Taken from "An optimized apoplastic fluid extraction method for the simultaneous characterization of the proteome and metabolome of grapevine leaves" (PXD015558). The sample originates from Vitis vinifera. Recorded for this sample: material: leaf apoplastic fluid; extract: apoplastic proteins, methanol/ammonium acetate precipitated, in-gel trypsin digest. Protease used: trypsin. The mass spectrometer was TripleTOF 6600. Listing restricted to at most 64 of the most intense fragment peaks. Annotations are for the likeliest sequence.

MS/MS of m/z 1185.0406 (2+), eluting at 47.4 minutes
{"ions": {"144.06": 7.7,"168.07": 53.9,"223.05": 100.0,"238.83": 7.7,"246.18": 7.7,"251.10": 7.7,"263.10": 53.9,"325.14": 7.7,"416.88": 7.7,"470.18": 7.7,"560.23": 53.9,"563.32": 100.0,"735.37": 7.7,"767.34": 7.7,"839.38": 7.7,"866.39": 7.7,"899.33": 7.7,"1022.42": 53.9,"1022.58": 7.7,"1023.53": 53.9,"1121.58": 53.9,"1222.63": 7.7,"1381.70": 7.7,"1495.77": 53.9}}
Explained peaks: y5 (563.32), y11 (1121.58), y15 (1495.77), b2 (251.10), y7 (735.37), y8 (866.39), y12 (1222.63)
Proposed sequence: SYAGGSSTYDSATVGVMGDGFIAR (0.90)
Modifications: none; Monoisotopic mass: 2368.0641 Da; Precursor error: +1.1 ppm; Matched intensity: 34%; Bond coverage: 7 of 23; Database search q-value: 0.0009; Precursor neutral mass: 2368.067 Da